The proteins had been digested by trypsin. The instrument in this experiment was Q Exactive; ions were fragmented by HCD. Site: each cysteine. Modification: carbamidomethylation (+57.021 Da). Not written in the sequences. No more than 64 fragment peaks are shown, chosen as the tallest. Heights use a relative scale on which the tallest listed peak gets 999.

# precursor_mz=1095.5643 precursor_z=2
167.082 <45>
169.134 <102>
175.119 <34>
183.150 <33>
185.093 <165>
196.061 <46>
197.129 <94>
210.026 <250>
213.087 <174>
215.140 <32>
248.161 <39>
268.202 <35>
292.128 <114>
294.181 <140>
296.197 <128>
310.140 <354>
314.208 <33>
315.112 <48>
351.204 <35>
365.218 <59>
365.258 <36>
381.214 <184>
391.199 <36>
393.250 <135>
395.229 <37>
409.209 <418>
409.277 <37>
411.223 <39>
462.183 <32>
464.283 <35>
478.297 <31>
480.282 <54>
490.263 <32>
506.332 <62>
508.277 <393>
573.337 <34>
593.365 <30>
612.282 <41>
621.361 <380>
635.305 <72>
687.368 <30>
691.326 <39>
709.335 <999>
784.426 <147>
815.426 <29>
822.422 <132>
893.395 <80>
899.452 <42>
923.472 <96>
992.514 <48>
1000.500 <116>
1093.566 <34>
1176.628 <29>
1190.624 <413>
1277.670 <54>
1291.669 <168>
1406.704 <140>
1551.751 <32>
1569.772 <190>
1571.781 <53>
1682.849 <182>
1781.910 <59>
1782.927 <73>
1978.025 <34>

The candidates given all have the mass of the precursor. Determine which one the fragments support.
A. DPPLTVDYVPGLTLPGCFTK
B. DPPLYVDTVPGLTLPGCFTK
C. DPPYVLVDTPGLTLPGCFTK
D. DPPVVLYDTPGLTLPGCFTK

Option: D; peptide: DPPVVLYDTPGLTLPGCFTK. Matched b and y ions: 12 for A, 12 for B, 16 for C and 22 for D.

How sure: 99%
Fragment ions: 709.335 y6, 409.209 b4, 1190.624 y11, 508.277 b5, 621.361 b6, 310.140 b3, 1569.772 y14, 381.214 a4, 1682.849 y15, 213.087 b2, 1291.669 y12, 185.093 a2, 784.426 b7, 1406.704 y13, 294.181 int. PPV, 393.250 int. PPVV, 822.422 y7, 296.197 int. PVV, 1000.500 b9, 292.128 b3-H2O, 169.134 int. PV-CO, 923.472 y8, 197.129 int. PV, 1782.927 y16 isotope, 506.332 int. PPVVL, 1781.910 y16, 480.282 a5, 315.112 int. PGC, 899.452 b8, 612.282 y5, 691.326 y6-H2O, 248.161 y2, 395.229 y3, 391.199 b4-H2O, 1978.025 y18, 1093.566 y10, 490.263 b5-H2O, 1551.751 y14-H2O, 462.183 int. PGCF, 215.140 int. LT, 687.368 int. PVVLYD, 593.365 a6